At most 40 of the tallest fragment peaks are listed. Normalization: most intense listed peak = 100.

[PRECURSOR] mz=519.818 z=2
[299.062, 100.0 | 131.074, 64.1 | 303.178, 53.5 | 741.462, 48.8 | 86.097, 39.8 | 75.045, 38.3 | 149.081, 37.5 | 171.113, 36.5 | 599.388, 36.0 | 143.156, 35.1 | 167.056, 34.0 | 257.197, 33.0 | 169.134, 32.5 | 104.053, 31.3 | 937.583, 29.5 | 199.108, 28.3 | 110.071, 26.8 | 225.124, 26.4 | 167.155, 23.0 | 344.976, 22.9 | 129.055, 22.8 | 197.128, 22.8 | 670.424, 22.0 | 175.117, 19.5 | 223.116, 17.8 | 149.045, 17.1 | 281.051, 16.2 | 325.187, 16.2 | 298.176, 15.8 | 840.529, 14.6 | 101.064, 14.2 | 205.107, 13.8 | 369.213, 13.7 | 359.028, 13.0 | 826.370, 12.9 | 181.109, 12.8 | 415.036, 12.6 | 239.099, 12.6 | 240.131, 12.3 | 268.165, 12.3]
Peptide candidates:
- TPVAAPVQKK (prob. 99%)
Mods: none
Chemical formula: C47H83N13O13
Observed mass: 1037.621 Da
Residues whose order the peaks leave open: P6-K10
Ion assignments:
mz,ion
171.113,a(2)
199.108,b(2)
257.197,y(2)-H2O
268.165,internal PVA
298.176,b(3)
325.187,internal PVQ
369.213,b(4)
599.388,y(5)
670.424,y(6)
741.462,y(7)
840.529,y(8)
937.583,y(9)

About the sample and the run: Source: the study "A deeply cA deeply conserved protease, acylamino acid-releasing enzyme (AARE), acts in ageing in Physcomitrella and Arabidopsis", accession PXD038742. Conditions of this sample: organism: Physcomitrella patens. Proteolysis: trypsin. Instrument: Q Exactive.